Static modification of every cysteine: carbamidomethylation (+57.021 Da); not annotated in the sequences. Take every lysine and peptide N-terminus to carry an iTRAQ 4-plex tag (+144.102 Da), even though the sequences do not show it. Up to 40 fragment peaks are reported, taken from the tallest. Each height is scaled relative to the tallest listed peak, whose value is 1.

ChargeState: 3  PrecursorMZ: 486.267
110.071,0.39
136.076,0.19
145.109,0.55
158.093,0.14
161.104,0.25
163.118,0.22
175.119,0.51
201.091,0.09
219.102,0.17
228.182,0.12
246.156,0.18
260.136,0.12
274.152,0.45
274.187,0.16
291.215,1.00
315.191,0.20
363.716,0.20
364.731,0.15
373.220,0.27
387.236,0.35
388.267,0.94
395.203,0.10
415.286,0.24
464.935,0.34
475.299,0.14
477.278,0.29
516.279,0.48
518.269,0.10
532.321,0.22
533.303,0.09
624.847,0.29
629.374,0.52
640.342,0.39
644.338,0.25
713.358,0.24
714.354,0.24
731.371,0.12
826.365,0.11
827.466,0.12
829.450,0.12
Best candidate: EIEQSPPGSPK - very high, 99%
Calculated mass: 1455.7813 Da
Explained intensity: 54%
Backbone bonds with an ion: 10 of 10
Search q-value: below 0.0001
Protein match: Calcium-binding tyrosine phosphorylation-regulated protein (Cabyr, Q9D424)
Organism: Mus musculus
Neutral mass: 1455.779 Da
Order not fixed by the main ion series: none
Ions assigned: 145.11: cleaved tag; 246.16: a1; 274.15: b1; 274.19: y1-NH3; 291.22: y1; 315.19: y5^2; 363.72: y6^2; 387.24: b2; 388.27: y2; 475.30: y3; 516.28: b3; 532.32: y4; 629.37: y5; 644.34: b4; 713.36: b5-H2O; 731.37: b5

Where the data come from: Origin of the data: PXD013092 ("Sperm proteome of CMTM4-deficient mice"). Sample: Mus musculus. The sample: material: sperm; itraq mix: Cmtm4 knockout and wild type. The proteins underwent trypsin digestion. The instrument in this experiment was Q Exactive.